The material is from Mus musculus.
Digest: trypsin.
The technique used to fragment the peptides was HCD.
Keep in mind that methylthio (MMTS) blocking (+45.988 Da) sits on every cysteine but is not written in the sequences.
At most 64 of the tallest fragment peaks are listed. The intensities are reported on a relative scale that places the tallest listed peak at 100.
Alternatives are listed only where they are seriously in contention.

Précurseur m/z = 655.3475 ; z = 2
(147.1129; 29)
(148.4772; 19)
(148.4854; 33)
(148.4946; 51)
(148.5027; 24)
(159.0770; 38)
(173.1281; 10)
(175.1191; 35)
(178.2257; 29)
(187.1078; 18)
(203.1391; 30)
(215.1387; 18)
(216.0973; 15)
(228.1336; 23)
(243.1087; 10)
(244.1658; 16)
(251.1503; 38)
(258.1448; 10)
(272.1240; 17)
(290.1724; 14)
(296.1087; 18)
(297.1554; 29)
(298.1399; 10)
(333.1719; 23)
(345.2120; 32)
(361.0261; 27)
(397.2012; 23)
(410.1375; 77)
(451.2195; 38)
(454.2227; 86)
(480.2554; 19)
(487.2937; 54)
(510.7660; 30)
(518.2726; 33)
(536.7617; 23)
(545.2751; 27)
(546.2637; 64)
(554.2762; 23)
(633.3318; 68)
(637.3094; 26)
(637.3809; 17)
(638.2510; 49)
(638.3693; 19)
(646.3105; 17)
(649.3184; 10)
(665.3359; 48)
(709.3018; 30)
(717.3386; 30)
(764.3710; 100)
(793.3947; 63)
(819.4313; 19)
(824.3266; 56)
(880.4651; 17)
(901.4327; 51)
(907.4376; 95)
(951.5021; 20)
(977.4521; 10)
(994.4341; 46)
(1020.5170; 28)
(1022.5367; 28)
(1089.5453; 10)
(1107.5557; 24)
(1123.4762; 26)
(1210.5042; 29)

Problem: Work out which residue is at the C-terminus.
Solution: Leucine or isoleucine [L/I].

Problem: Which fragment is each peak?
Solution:
907.4376 → b10
454.2227 → b10(2+)
793.3947 → b9
665.3359 → b8
251.1503 → b2
203.1391 → y2
510.7660 → b11(2+)
1020.5170 → b11
545.2751 → b12-H2O(2+)
1107.5557 → b12
333.1719 → b8(2+)
554.2762 → b12(2+)
397.2012 → b9(2+)
480.2554 → b5
290.1724 → y3
1089.5453 → b12-H2O

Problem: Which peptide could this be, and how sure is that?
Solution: LHGTAGGAQNLSAL
Match probability: 99%

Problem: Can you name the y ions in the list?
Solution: y2 and y3.

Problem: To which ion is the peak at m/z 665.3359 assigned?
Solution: Peak at m/z 665.3359, assigned b8: the first 8 residues (LHGTAGGA), charge 1+.